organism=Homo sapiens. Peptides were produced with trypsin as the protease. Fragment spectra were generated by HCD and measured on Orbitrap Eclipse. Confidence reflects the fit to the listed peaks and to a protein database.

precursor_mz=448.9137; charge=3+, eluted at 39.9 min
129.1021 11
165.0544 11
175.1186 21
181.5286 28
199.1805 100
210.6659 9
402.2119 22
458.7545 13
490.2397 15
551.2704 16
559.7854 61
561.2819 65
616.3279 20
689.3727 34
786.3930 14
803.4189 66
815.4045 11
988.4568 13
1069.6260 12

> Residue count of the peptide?
It has 11 residues.

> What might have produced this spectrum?
LISDINKAWER 99%

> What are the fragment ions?
175.12 y1 | 199.18 a2 | 402.21 y6(2+) | 458.75 y7(2+) | 490.24 y3 | 551.27 y9-NH3(2+) | 559.79 y9(2+) | 561.28 y4 | 616.33 y10(2+) | 689.37 y5 | 786.39 y6-NH3 | 803.42 y6

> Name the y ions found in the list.
y1, y3, y4, y5, y6, y7, y9 and y10.